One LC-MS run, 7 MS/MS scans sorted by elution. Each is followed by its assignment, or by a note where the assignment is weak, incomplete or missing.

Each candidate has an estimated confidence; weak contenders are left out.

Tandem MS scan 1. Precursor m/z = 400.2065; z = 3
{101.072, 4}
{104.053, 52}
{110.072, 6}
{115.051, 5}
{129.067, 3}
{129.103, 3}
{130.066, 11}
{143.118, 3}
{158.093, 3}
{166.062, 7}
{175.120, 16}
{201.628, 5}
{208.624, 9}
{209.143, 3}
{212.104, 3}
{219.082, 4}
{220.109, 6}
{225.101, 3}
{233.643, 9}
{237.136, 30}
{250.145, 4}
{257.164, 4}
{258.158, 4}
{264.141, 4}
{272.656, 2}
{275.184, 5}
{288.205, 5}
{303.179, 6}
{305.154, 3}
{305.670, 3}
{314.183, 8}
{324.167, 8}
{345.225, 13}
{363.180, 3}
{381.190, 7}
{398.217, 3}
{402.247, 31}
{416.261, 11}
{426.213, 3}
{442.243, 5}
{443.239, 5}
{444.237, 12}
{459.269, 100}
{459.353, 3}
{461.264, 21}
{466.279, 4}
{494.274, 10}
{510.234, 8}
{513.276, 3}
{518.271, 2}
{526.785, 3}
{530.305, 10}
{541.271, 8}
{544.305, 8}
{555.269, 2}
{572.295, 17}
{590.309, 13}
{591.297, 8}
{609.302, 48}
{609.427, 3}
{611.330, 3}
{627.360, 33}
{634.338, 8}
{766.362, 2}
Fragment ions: 459.269 -> y5+, 104.053 -> imm. M, 609.302 -> b6+, 402.247 -> y4+, 237.136 -> b2+, 175.120 -> y1+, 345.225 -> y3+, 590.309 -> y6+, 494.274 -> b5+, 591.297 -> b6-H2O+, 541.271 -> y11-H2O++, 324.167 -> b3+, 381.190 -> b4+, 110.072 -> imm. H, 201.628 -> y4++, 288.205 -> y2+, 442.243 -> y5-NH3+, 115.051 -> internal-GG, 466.279 -> a5+, 158.093 -> y1-NH3+, 209.143 -> a2+, 225.101 -> internal-HS, 363.180 -> b4-H2O+, 305.154 -> b6++
Interpretation: VHSGIDMGGGIR
Confidence in the match: 0.75
Competing matches: n/a

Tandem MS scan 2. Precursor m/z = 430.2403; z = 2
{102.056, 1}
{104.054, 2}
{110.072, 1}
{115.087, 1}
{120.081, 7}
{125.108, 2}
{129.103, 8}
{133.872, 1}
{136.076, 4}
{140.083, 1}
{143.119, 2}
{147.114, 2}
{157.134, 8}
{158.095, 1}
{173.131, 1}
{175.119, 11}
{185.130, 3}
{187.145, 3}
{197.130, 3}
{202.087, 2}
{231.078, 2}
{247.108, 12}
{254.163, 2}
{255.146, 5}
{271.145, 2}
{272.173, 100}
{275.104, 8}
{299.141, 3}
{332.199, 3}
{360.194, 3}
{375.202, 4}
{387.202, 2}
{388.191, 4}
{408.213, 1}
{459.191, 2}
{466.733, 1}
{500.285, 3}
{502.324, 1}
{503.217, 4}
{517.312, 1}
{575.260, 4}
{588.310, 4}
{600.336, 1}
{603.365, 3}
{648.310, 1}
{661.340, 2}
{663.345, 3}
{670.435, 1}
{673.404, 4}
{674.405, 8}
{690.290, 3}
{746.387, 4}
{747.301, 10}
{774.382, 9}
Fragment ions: 272.173 -> y2+, 247.108 -> internal-T[Dehydrated]Y, 175.119 -> y1+, 255.146 -> y2-NH3+, 136.076 -> imm. Y, 746.387 -> y6+, 588.310 -> b5+, 197.130 -> b2+, 500.285 -> y4+, 332.199 -> a3+, 663.345 -> y5+, 360.194 -> b3+, 254.163 -> y2-H2O+, 387.202 -> y3+, 158.095 -> y1-NH3+
Interpretation: LT[Dehydrated]YIDPR
Confidence in the match: 0.90
Competing matches: n/a
Molecular formula: C40H62N10O11
Theoretical neutral mass: 858.4600 Da
Bonds covered: 6 of 6
Order not shown by the fragments: none

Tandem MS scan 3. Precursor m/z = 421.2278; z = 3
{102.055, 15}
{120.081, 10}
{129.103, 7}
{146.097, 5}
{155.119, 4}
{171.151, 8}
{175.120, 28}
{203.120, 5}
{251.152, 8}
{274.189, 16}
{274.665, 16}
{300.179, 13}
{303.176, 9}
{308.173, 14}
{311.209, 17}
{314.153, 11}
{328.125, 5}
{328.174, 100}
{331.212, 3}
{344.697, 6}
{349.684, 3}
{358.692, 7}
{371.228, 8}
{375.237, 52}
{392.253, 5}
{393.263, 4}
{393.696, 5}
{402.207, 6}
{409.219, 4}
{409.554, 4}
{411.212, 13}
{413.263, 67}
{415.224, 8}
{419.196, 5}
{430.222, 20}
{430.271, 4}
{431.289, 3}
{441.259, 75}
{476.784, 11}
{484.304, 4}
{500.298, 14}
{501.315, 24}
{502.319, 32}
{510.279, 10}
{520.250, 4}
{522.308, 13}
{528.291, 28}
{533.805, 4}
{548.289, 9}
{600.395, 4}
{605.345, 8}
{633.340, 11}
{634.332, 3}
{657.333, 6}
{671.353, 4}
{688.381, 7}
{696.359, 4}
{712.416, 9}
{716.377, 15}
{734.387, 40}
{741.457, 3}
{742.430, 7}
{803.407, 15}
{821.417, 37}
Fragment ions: 328.174 -> b4+, 441.259 -> b5+, 413.263 -> a5+, 375.237 -> y3+, 734.387 -> y6+, 821.417 -> y7+, 175.120 -> y1+, 528.291 -> b6+, 274.189 -> y2+, 803.407 -> y7-H2O+, 102.055 -> imm. E, 716.377 -> y6-H2O+, 500.298 -> a6+, 300.179 -> a4+, 411.212 -> y7++, 522.308 -> y4+, 510.279 -> b6-H2O+, 120.081 -> imm. F, 303.176 -> y5++, 415.224 -> prec-H2O+++, 605.345 -> y5+, 358.692 -> y6-H2O++, 657.333 -> b7+, 402.207 -> y7-H2O++
Interpretation: RGGGLSET[Dehydrated]FTVR
Confidence in the match: 0.90
Competing matches: n/a
Molecular formula: C54H88N18O17
Theoretical neutral mass: 1260.6575 Da
Bonds covered: 8 of 11
Order not shown by the fragments: R1-G4

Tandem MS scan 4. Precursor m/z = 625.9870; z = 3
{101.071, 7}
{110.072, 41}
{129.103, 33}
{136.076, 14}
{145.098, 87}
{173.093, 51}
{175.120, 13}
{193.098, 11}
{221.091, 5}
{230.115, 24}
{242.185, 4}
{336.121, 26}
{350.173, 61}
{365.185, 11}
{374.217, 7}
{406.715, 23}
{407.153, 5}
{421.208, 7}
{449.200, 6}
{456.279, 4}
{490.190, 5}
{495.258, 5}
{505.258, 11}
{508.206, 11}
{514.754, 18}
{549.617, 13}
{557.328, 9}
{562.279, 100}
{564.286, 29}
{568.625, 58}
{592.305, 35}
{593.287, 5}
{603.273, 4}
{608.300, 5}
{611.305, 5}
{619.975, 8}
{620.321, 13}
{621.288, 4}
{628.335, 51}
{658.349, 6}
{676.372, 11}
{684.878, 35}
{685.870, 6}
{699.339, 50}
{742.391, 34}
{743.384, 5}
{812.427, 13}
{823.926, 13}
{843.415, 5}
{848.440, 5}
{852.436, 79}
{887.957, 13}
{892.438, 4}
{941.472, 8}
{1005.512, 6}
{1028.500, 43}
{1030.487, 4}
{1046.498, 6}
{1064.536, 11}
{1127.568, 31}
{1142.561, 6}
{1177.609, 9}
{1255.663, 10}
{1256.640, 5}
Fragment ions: -
Interpretation: no peptide assigned

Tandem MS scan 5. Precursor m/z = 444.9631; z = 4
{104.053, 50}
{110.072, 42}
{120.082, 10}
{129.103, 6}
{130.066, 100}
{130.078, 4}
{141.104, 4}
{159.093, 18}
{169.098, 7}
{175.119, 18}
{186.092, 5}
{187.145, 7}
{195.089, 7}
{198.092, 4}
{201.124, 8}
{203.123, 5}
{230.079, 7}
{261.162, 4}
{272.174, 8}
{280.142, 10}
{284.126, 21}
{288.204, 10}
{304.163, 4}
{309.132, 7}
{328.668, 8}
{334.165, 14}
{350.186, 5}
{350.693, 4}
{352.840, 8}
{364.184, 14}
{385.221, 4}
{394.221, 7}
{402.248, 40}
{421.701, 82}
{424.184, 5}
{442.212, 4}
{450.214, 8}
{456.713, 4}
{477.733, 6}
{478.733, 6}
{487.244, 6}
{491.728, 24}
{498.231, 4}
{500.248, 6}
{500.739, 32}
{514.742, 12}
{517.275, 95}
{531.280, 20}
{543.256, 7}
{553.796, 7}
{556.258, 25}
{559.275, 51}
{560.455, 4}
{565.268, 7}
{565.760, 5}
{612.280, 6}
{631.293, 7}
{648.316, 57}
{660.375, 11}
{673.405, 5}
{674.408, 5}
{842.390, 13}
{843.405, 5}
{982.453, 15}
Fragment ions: -
Interpretation: not identified

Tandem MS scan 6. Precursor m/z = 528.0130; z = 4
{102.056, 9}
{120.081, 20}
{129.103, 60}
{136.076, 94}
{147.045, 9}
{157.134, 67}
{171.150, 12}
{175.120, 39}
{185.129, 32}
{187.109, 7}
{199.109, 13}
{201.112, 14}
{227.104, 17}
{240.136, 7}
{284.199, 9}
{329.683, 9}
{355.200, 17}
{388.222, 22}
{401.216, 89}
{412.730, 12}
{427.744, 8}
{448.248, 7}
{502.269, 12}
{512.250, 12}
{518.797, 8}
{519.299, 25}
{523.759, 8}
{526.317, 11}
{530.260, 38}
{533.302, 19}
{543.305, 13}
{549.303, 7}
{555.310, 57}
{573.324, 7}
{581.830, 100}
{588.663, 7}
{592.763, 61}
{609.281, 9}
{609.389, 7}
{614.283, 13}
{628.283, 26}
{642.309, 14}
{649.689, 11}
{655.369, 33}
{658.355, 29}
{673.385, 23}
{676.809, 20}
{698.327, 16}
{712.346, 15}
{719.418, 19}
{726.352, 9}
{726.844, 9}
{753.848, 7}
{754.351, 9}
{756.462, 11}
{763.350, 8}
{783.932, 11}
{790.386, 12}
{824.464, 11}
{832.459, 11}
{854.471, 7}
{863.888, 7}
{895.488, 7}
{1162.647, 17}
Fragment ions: 401.216 -> y3+, 157.134 -> a2+, 175.120 -> y1+, 530.260 -> y4+, 185.129 -> b2+, 658.355 -> y5+, 120.081 -> imm. F, 355.200 -> internal-KEP, 201.112 -> y3++, 642.309 -> y17+++, 512.250 -> y4-H2O+, 790.386 -> b15++, 329.683 -> y5++, 102.056 -> imm. E, 284.199 -> b3+, 754.351 -> y13-NH3++, 609.281 -> y16+++, 523.759 -> prec-NH3++++, 427.744 -> y7++, 863.888 -> y15++, 854.471 -> y7+, 753.848 -> y13-H2O++
Interpretation: AIVVDSPTTFDAPVKEPER, carrying a calcium ion in place of two protons (+37.947 Da) at an undetermined site
Confidence in the match: 0.40
Competing matches: n/a

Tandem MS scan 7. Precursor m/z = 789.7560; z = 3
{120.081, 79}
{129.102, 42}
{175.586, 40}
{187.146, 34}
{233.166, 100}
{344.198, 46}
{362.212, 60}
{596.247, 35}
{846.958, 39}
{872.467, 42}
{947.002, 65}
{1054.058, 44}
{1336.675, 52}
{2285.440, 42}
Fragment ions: 233.166 -> a2+, 120.081 -> imm. F, 947.002 -> y18++, 362.212 -> b3+, 1336.675 -> y12+, 344.198 -> b3-H2O+, 1054.058 -> y20++, 129.102 -> y1-H2O+, 846.958 -> y16++
Interpretation: FLTLAEVTGVSGQEGD[Methyl]FEVKVK
Confidence in the match: 0.15
Competing matches: FLTLAEVTGVSGQE[Methyl]GDFEVKVK, 0.05; FLTLAEVTGVSGQEGDFE[Methyl]VKVK, 0.05
The site of the modification is ambiguous.

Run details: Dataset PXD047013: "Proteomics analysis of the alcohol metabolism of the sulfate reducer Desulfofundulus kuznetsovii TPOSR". The sample material stems from Desulfofundulus sp. TPOSR. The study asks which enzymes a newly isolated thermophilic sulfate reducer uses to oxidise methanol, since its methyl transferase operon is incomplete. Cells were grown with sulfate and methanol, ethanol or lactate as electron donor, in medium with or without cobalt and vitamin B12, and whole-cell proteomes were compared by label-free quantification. Proteins were digested with trypsin. Fragmentation by HCD; spectra measured on Orbitrap Exploris 480.